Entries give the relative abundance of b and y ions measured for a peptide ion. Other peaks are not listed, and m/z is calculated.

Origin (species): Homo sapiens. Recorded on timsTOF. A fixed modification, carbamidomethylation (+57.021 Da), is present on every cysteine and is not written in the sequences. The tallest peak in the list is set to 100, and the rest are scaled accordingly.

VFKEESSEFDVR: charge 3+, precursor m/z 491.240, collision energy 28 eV
- mass=274.187;height=65 (y2)
- mass=389.214;height=95 (y3)
- mass=536.283;height=100 (y4)
- mass=633.324;height=95 (b5)
- mass=665.325;height=47 (y5)
- mass=686.823;height=89 (y11^2)
- mass=752.357;height=73 (y6)
- mass=968.432;height=48 (y8)

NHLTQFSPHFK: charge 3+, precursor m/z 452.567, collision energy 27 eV
- mass=252.109;height=80 (b2)
- mass=294.181;height=50 (y2)
- mass=308.166;height=65 (y5^2)
- mass=365.193;height=13 (b3)
- mass=431.240;height=60 (y3)
- mass=466.241;height=29 (b4)
- mass=528.293;height=100 (y4)
- mass=594.299;height=54 (b5)
- mass=615.325;height=40 (y5)
- mass=741.368;height=34 (b6)
- mass=762.393;height=35 (y6)
- mass=991.500;height=45 (y8)

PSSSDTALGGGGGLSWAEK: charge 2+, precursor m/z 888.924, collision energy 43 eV
- mass=347.193;height=67 (y3)
- mass=359.156;height=70 (b4)
- mass=474.183;height=100 (b5)
- mass=533.272;height=46 (y4)
- mass=575.231;height=63 (b6)
- mass=620.304;height=60 (y5)
- mass=646.268;height=95 (b7)
- mass=733.388;height=50 (y6)
- mass=759.352;height=84 (b8)
- mass=790.409;height=59 (y7)
- mass=816.373;height=38 (b9)
- mass=847.431;height=29 (y8)
- mass=873.395;height=69 (b10)
- mass=930.416;height=53 (b11)
- mass=961.474;height=54 (y10)
- mass=1018.495;height=52 (y11)
- mass=1131.579;height=34 (y12)
- mass=1157.543;height=21 (b14)
- mass=1244.575;height=49 (b15)
- mass=1303.664;height=21 (y14)
- mass=1501.692;height=50 (b17)

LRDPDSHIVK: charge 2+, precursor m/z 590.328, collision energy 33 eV
- mass=246.181;height=60 (y2)
- mass=270.192;height=20 (b2)
- mass=359.265;height=45 (y3)
- mass=385.219;height=36 (b3)
- mass=496.324;height=10 (y4)
- mass=583.356;height=27 (y5)
- mass=597.299;height=74 (b5)
- mass=684.331;height=100 (b6)
- mass=698.383;height=30 (y6)
- mass=795.436;height=31 (y7)
- mass=821.390;height=66 (b7)
- mass=910.463;height=33 (y8)
- mass=934.474;height=63 (b8)
- mass=1033.542;height=8 (b9)

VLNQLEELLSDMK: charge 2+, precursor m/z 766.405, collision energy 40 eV
- mass=278.153;height=46 (y2)
- mass=327.203;height=24 (b3)
- mass=393.180;height=33 (y3)
- mass=455.261;height=63 (b4)
- mass=480.212;height=47 (y4)
- mass=568.345;height=88 (b5)
- mass=593.296;height=100 (y5)
- mass=706.380;height=21 (y6)
- mass=826.430;height=30 (b7)
- mass=835.423;height=27 (y7)
- mass=964.466;height=55 (y8)
- mass=1077.550;height=17 (y9)
- mass=1205.608;height=44 (y10)
- mass=1319.651;height=33 (y11)

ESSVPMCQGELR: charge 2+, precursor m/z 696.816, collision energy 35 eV
- mass=217.082;height=25 (b2)
- mass=403.182;height=78 (b4)
- mass=474.267;height=15 (y4)
- mass=500.235;height=26 (b5)
- mass=602.326;height=22 (y5)
- mass=762.356;height=29 (y6)
- mass=791.306;height=27 (b7)
- mass=893.397;height=14 (y7)
- mass=990.450;height=100 (y8)
- mass=1089.518;height=12 (y9)
- mass=1176.550;height=4 (y10)

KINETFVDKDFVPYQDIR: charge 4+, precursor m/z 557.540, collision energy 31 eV
- mass=242.186;height=28 (b2)
- mass=288.203;height=83 (y2)
- mass=396.206;height=50 (y6^2)
- mass=403.230;height=14 (y3)
- mass=485.272;height=52 (b4)
- mass=531.289;height=100 (y4)
- mass=586.320;height=34 (b5)
- mass=595.806;height=54 (b10^2)
- mass=669.340;height=52 (b11^2)
- mass=694.352;height=43 (y5)
- mass=698.349;height=42 (y11^2)
- mass=733.388;height=37 (b6)
- mass=791.405;height=56 (y6)
- mass=832.456;height=26 (b7)
- mass=947.483;height=58 (b8)
- mass=1075.578;height=27 (b9)
- mass=1152.568;height=14 (y9)
- mass=1190.605;height=17 (b10)

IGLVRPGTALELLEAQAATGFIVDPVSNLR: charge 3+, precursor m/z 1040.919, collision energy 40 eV
- mass=402.246;height=74 (y3)
- mass=489.278;height=67 (y4)
- mass=554.330;height=67 (b11^2)
- mass=610.872;height=35 (b12^2)
- mass=659.362;height=69 (y12^2)
- mass=685.399;height=90 (y6)
- mass=731.935;height=74 (b14^2)
- mass=800.426;height=58 (y7)
- mass=867.001;height=78 (b17^2)
- mass=899.495;height=88 (y8)
- mass=902.520;height=48 (b18^2)
- mass=953.044;height=81 (b19^2)
- mass=981.555;height=77 (b20^2)
- mass=1012.579;height=59 (y9)
- mass=1055.089;height=100 (b21^2)
- mass=1111.631;height=76 (b22^2)
- mass=1216.668;height=66 (y11)
- mass=1218.678;height=21 (b24^2)

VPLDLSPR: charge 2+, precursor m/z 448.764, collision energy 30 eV
- mass=272.172;height=26 (y2)
- mass=359.204;height=44 (y3)
- mass=472.288;height=62 (y4)
- mass=587.315;height=100 (y5)
- mass=625.356;height=14 (b6)
- mass=700.399;height=85 (y6)
- mass=797.452;height=54 (y7)

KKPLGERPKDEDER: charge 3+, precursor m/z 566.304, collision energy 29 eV
- mass=257.197;height=25 (b2)
- mass=304.162;height=33 (y2)
- mass=354.250;height=20 (b3)
- mass=548.231;height=25 (y4)
- mass=615.789;height=45 (y10^2)
- mass=663.258;height=46 (y5)
- mass=672.331;height=48 (y11^2)
- mass=697.375;height=14 (b12^2)
- mass=720.857;height=100 (y12^2)
- mass=784.905;height=29 (y13^2)
- mass=888.406;height=19 (y7)

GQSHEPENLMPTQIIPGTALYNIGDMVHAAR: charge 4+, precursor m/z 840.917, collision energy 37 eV
- mass=317.193;height=50 (y3)
- mass=454.252;height=50 (y4)
- mass=539.221;height=60 (b5)
- mass=553.320;height=45 (y5)
- mass=610.772;height=73 (b11^2)
- mass=623.803;height=78 (y11^2)
- mass=715.864;height=53 (y13^2)
- mass=766.388;height=55 (y14^2)
- mass=781.867;height=100 (b14^2)
- mass=794.899;height=71 (y15^2)
- mass=799.388;height=37 (y7)
- mass=843.425;height=84 (y16^2)
- mass=856.409;height=33 (y8)
- mass=879.359;height=29 (b8)
- mass=899.967;height=54 (y17^2)
- mass=969.493;height=34 (y9)
- mass=992.443;height=33 (b9)
- mass=1083.536;height=52 (y10)
- mass=1119.589;height=56 (y21^2)
- mass=1123.484;height=36 (b10)
- mass=1241.651;height=41 (y23^2)
- mass=1246.600;height=29 (y11)
- mass=1685.843;height=45 (y16)

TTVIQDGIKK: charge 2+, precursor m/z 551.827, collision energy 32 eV
- mass=275.208;height=62 (y2)
- mass=560.340;height=30 (y5)
- mass=688.399;height=45 (y6)
- mass=801.483;height=100 (y7)
- mass=900.551;height=29 (y8)
- mass=1001.599;height=36 (y9)

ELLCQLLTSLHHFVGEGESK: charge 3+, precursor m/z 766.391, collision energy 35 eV
- mass=243.134;height=80 (b2)
- mass=356.218;height=45 (b3)
- mass=420.209;height=45 (y4)
- mass=516.249;height=62 (b4)
- mass=549.251;height=32 (y5)
- mass=563.767;height=47 (y10^2)
- mass=606.273;height=50 (y6)
- mass=620.309;height=8 (y11^2)
- mass=644.307;height=14 (b5)
- mass=663.826;height=71 (y12^2)
- mass=705.341;height=53 (y7)
- mass=714.349;height=43 (y13^2)
- mass=723.382;height=80 (b12^2)
- mass=757.391;height=38 (b6)
- mass=770.891;height=49 (y14^2)
- mass=827.433;height=100 (y15^2)
- mass=852.410;height=51 (y8)
- mass=891.463;height=48 (y16^2)
- mass=971.478;height=80 (y17^2)
- mass=971.523;height=7 (b8)
- mass=989.469;height=54 (y9)
- mass=1028.020;height=82 (y18^2)
- mass=1126.528;height=37 (y10)
- mass=1326.644;height=26 (y12)